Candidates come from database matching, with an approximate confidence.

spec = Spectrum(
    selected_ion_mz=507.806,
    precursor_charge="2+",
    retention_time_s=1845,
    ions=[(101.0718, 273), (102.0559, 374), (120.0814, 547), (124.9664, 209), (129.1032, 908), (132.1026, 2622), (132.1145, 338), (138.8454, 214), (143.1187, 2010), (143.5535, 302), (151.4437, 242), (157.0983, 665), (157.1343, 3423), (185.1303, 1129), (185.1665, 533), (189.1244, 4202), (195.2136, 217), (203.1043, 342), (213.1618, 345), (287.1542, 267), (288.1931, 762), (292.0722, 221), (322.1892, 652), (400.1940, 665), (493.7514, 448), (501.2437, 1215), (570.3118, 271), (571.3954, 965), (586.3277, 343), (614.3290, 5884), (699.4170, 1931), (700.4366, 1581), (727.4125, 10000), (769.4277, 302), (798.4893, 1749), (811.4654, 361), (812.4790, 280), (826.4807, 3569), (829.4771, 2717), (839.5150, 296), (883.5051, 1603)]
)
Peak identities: 132.1026 [y1], 189.1244 [y2], 288.1931 [y3], 400.1940 [b3], 501.2437 [b4], 614.3290 [b5], 727.4125 [b6], 826.4807 [b7], 883.5051 [b8], 699.4170 [a6], 798.4893 [a7], 129.1032 [VG-CO internal], 157.0983 [VG internal], 185.1665 [LV-CO internal], 213.1618 [LV internal], 101.0718 [immonium Q]
Call: RQDTILVGL [0.99]
Modifications: none
Elemental formula: C44H79N13O14
Termini: one end was not made by the enzyme
Order taken from the database: R1-D3

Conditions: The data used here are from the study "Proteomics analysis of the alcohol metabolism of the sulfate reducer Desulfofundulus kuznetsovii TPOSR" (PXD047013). Sampled organism(s): Desulfofundulus sp. TPOSR. Experimental condition: strain: TPOSR (DSM 110707); genome: GCF_011393055.1; material: cells; time: mid-exponential phase. The digestion used trypsin. Fragmentation was carried out by HCD, with Orbitrap Exploris 480 as the instrument.